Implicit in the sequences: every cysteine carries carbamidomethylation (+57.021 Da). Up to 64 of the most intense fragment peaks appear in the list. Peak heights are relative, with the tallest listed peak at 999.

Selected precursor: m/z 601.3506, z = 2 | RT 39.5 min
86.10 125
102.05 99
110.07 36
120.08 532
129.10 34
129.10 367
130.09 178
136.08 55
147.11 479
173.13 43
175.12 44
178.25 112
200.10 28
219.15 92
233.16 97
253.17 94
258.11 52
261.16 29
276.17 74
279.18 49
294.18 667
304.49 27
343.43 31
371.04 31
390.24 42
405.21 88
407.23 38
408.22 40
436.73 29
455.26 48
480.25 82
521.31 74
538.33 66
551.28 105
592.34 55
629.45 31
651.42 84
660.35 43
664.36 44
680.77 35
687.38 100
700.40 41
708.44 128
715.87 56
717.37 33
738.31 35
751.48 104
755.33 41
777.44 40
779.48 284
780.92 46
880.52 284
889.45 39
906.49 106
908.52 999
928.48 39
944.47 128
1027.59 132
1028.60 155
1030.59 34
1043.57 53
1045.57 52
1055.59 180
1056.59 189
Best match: (+26)-IREIIGAEFK
How sure: 0.85
Theoretical neutral mass: 1200.6867 Da; Error: -0.0 ppm; Share of listed intensity explained: 78%; Bond coverage: 8 of 9; Protein: Small ribosomal subunit protein uS13 (rpsM, A0A0H5B2R3); Location: 57-66; Protein's organism: Prevotella intermedia; Order not shown by the fragments: I1-R2
Peak labels:
86.10: immonium L/I
102.05: immonium E
120.08: immonium F
129.10: y1-H2O+
130.09: y1-NH3+
147.11: y1+
258.11: int(GAE)
276.17: y2-H2O+
279.18: b2-NH3+
294.18: y2+
390.24: b7++
405.21: y3-H2O+
408.22: b3-NH3+
521.31: b4-NH3+
538.33: b4+
551.28: y5+
592.34: precursor-H2O++
651.42: b5+
664.36: y6+
708.44: b6+
751.48: a7+
777.44: y7+
779.48: b7+
880.52: a8+
906.49: y8+
908.52: b8+
1027.59: a9+
1028.60: a9+ M+1
1045.57: y9-NH3+
1055.59: b9+
1056.59: b9+ M+1

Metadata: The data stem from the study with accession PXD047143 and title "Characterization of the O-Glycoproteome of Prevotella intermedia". The sample is from Prevotella intermedia ATCC 25611 = DSM 20706. Experimental condition: strain: ATCC 25611. Digestion: trypsin. Spectrometer: Orbitrap Fusion Lumos.